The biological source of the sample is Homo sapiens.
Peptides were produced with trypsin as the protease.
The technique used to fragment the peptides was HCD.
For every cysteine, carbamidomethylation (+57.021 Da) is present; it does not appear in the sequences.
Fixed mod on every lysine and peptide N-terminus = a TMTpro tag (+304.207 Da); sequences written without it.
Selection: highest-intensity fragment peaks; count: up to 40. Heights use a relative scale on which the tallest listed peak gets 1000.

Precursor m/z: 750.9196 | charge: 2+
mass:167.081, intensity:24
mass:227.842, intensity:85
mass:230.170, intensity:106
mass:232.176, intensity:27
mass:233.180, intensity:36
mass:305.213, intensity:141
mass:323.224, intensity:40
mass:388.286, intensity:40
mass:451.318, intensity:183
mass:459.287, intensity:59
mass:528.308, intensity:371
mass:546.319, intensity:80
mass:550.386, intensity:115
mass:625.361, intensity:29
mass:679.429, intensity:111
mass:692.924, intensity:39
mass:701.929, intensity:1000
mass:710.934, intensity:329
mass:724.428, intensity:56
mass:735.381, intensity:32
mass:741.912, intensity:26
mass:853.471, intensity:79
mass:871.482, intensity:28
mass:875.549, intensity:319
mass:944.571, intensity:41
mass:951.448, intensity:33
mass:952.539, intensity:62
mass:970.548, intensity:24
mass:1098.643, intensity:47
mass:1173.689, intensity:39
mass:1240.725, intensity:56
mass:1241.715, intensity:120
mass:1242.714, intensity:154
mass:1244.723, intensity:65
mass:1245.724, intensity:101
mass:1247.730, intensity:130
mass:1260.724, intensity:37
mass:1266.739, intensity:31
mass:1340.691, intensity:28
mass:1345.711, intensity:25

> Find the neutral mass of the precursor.
Multiplying (m/z − 1.00728) by 2 gives a neutral mass of 1499.825 Da.

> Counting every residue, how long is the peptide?
8 amino acid residues.

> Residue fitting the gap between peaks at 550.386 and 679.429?
The difference is 129.043, which corresponds to glutamate (E), residue mass 129.043.

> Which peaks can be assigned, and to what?
451.32 y1 +K, 550.39 y2 +V, 679.43 y3 +E, 875.55 y5 +PV, 459.29 b2 +PG, 951.45 b6, 944.57 y6-H3PO4, 528.31 b3-H3PO4, 625.36 b4-H3PO4, 724.43 b5-H3PO4, 853.47 b6-H3PO4, 952.54 b7-H3PO4, 701.93 precursor-H3PO4++, 741.91 precursor-H2O++, 305.21 intact tag

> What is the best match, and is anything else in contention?
PGS(ph)PVEVK
Estimated confidence: confident

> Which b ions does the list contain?
b2 and b6.

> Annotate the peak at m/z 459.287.
m/z 459.287 is due to b2, that is, the first 2 residues (PG), charge 1+.